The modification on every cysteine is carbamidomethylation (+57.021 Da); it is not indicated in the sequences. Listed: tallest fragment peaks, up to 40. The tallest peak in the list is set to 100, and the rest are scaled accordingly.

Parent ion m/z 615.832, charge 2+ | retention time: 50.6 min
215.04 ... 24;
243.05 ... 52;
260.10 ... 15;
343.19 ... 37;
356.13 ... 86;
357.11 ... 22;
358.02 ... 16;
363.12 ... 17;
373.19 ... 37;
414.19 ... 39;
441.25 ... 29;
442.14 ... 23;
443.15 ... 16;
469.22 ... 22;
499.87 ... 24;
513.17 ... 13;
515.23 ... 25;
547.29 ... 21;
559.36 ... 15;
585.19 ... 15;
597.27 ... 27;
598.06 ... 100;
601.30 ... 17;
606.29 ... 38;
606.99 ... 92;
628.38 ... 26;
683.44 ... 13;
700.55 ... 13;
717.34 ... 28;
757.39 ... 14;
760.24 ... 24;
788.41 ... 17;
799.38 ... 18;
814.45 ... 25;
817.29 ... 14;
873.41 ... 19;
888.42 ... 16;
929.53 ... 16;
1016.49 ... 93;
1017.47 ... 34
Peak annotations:
* 343.19 = y3 +PVK
* 414.19 = y4 +A
* 515.23 = y5 +T
* 628.38 = y6 +L
* 757.39 = y7 +E
* 814.45 = y8 +G
* 929.53 = y9 +D
* 1016.49 = y10 +S
* 559.36 = y11++ +T
* 215.04 = b2 +LT
* 817.29 = b8
* 888.42 = b9 +A
* 499.87 = y10-H2O++
* 585.19 = b6-H2O
* 799.38 = b8-H2O
* 606.99 = p-H2O++
* 1017.47 = y10 isotope
Match: LTSDGELTAPVK, 0.99
PTMs: none; Chemical formula: C53H91N13O20; Share of listed intensity explained: 44%; Cleavages seen: 9 of 11; Source protein: serine-type D-Ala-D-Ala carboxypeptidase (HNR31_003774, A0A7V9ZA98); Residues: 369-380; Order taken from the database: P10-K12

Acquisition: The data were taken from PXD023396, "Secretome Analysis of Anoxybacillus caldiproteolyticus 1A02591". Species sampled: Thermaerobacillus caldiproteolyticus. Sample conditions: strain: 1A02591; material: culture supernatant (secretome); medium: casein medium (0.3% casein, 0.2% yeast extract, artificial seawater, pH 7.5); time: 12 h growth at 55°C; extract: TCA/acetone precipitated proteins, trypsin digest; genome: JAEILW000000000. For digestion, trypsin was used. Setup: LTQ Orbitrap Elite, CID. The fragment scans are low resolution (about ±0.5 m/z).